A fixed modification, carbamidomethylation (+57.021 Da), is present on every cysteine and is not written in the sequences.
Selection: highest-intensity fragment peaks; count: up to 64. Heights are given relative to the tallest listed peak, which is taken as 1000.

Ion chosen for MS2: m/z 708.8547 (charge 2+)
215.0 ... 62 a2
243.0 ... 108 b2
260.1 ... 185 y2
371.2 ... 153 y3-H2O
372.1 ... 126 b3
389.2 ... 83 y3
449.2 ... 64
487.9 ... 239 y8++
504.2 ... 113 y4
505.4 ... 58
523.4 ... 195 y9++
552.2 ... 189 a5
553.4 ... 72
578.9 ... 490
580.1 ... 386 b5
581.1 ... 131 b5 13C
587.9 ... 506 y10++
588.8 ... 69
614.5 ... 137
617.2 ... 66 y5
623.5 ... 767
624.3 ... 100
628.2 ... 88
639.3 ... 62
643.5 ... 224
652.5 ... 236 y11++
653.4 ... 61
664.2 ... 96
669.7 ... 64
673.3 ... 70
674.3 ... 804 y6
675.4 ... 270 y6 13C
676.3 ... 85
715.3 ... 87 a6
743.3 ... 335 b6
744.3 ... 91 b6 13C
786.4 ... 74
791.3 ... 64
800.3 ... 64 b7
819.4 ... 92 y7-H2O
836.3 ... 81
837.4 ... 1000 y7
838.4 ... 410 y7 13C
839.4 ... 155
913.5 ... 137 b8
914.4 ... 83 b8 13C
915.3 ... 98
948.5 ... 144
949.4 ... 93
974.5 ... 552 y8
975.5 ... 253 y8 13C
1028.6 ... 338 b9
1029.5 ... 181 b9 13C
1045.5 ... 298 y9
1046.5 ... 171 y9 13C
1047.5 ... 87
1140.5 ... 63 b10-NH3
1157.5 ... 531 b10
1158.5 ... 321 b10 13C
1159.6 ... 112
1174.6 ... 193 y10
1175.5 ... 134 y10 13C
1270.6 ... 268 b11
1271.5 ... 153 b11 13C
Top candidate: LEEAHYGLDEIK
Estimated probability: 99%
Molecular formula: C63H97N15O22
Matched intensity: 74%
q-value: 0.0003
Protein's organism: Mesomycoplasma hyopneumoniae

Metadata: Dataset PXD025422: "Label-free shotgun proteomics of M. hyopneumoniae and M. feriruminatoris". Species listed for the study: Mesomycoplasma hyopneumoniae 232 and Mycoplasma feriruminatoris. Conditions of this sample: strain: 232; material: cells; medium: Hayflick medium without glucose with 0.5% sodium pyruvate; time: 48 h growth. The sample was digested using trypsin. Fragmentation: CID; instrument: LTQ Orbitrap Velos. Fragments were measured at unit resolution, so match them within 0.5 m/z.